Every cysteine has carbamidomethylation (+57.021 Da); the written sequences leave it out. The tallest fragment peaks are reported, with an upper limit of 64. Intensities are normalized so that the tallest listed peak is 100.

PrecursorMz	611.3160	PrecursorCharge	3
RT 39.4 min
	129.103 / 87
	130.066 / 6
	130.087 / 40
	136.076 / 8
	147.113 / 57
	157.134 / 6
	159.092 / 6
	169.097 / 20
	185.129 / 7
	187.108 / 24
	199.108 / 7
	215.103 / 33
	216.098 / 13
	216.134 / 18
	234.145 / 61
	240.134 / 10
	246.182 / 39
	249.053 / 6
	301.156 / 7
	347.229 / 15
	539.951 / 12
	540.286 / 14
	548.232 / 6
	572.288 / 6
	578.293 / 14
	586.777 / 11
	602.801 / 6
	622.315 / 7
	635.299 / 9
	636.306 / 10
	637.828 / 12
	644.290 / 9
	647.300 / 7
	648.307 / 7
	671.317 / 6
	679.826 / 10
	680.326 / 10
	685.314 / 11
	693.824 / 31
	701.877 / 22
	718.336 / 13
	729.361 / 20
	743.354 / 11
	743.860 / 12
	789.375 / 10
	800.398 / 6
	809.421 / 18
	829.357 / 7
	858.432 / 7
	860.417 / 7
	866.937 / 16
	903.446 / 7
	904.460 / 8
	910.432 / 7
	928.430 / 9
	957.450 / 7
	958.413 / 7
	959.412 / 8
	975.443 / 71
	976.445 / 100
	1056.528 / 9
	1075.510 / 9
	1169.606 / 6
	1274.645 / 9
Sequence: VDSQKENERWNVISK
Match probability: 99%
Molecular formula: C78H126N24O27
Precursor error: +2.0 ppm
Cleavages seen: 8 of 14
Source protein: Asparagine--tRNA ligase, cytoplasmic (NARS1, O43776)
Residues: 46-60
Assignments: 129.103 y1-H2O+ | 234.145 y2+ | 147.113 y1+ | 130.087 y1-NH3+ | 215.103 b2+ | 693.824 b11++ | 187.108 a2+ | 701.877 y11++ | 216.134 y2-H2O+ | 809.421 y13++ | 866.937 y14++ | 347.229 y3+ | 578.293 y14+++ | 540.286 y13+++ M+1 | 539.951 y13+++ | 637.828 y10++ | 743.860 b12++ M+1 | 743.354 b12++ | 685.314 b11-NH3++ | 1274.645 y10+ | 159.092 W immonium

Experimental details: The biological source of the sample is Homo sapiens. Conditions of this sample: material: colon mucosa biopsy (sigmoid); clinical group: ulcerative colitis (non-inflamed tissue); method: nanoLC C18, Q Exactive Plus, positive DDA, label-free. Fragmentation method: HCD.